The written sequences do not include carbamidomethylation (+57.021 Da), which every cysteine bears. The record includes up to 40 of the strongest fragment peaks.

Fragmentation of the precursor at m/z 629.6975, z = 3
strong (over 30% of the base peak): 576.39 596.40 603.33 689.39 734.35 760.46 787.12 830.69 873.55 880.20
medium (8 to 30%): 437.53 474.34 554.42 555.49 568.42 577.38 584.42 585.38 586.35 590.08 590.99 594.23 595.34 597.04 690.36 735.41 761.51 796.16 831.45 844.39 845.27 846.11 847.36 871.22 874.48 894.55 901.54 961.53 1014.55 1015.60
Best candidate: KVSPFTLGALIALYEHK
How sure: firm
Mods: none | Calculated monoisotopic mass: 1886.0666 Da | Error: +2.2 ppm | Share of listed intensity explained: 52% | Protein's organism: Drosophila melanogaster | Precursor neutral mass: 1886.071 Da
Assigned peaks: y15++ (830.69); y6 (760.46); y16++ (880.20); y4 (576.39); y14++ (787.12); y7 (873.55); y5 (689.39); y6 isotope (761.51); b9 (901.54); b16++ or y16-H2O++ (871.22); y7 isotope (874.48); y4 isotope (577.38); b12-H2O++ (590.99); y5 isotope (690.36); y7++ (437.53)

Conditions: The sample was sourced from Drosophila melanogaster. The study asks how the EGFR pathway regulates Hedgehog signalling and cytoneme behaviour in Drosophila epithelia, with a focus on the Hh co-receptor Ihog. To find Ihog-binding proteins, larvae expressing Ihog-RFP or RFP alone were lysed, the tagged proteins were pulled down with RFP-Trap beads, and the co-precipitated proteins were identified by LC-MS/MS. Digestion was done with trypsin. Tandem mass spectra were obtained on LTQ Orbitrap Velos by means of CID fragmentation. Expect fragment mass errors of up to 0.5 m/z.